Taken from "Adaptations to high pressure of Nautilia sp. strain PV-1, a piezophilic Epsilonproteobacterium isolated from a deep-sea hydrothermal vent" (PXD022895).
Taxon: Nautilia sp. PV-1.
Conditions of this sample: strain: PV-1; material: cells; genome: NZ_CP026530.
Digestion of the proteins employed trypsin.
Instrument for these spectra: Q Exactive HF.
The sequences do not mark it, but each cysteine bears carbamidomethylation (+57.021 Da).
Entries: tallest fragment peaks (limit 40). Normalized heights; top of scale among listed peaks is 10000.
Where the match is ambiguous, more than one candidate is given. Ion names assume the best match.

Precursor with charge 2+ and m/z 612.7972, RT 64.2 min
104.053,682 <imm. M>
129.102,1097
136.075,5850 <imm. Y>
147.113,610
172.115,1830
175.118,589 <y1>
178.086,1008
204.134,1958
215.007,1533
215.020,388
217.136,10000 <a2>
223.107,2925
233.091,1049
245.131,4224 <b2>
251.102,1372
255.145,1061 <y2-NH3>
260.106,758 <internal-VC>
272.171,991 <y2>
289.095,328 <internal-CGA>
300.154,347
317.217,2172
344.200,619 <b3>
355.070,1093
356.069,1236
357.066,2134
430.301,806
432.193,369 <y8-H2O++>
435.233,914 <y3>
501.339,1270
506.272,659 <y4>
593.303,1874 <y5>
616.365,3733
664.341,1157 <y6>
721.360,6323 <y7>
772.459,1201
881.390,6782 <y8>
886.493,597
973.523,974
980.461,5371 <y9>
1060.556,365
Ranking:
- MIVCGASAYPR | 99%
Formula: C52H85N15O15S2; Error: +0.6 ppm; Intensity explained: 62%; From protein: Serine hydroxymethyltransferase (glyA, B9L9J3); Observed mass: 1223.580 Da